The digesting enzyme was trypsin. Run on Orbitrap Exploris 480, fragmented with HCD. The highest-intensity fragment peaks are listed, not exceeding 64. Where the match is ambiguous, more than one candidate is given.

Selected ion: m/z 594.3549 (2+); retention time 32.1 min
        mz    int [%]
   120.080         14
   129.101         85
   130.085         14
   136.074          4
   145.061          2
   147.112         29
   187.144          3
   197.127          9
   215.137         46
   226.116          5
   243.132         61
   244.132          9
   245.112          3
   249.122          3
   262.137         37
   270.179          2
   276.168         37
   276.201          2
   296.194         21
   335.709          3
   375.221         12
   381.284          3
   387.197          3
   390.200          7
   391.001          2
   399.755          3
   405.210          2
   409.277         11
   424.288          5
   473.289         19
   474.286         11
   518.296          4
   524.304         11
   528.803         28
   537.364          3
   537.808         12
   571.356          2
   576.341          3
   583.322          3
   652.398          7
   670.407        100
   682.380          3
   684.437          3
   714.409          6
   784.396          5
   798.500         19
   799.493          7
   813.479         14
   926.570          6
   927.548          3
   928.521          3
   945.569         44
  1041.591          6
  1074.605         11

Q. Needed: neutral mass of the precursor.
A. Subtract 1.00728 from the m/z and multiply the result by 2: 1186.695 Da.

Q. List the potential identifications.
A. IEFKPVVIDK
Reliability: very high, 99%

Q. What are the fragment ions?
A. y1 +K 147.11 | y2 +D 262.14 | y3 +I 375.22 | y4 +V 474.29 | y6 +PV 670.41 | y6 2+ 335.71 | y7 +K 798.50 | y7 2+ 399.76 | y8 +F 945.57 | y8 2+ 473.29 | y9 +E 1074.61 | y9 2+ 537.81 | b2 +IE 243.13 | b3 +F 390.20 | b4 +K 518.30 | b6 +PV 714.41 | b7 +V 813.48 | b8 +I 926.57 | b9 +D 1041.59 | y1-H2O 129.10 | y1-NH3 130.09 | y2-H2O 244.13 | y2-NH3 245.11 | y6-H2O 652.40 | y8-H2O 927.55 | y9-H2O 2+ 528.80 | a2 215.14 | int. PV 197.13 | int. FK 276.17 | int. PVV 296.19 | int. EFK-H2O 387.20 | int. EFK 405.21 | int. PVVI 409.28 | int. KPVV 424.29 | int. PVVID 524.30 | imm. F 120.08

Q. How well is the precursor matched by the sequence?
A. theoretical_mz=594.3554; error=-0.8 ppm.

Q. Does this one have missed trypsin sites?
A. Zero missed sites.

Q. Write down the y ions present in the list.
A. y1, y2, y3, y4, y6, y7, y8 and y9.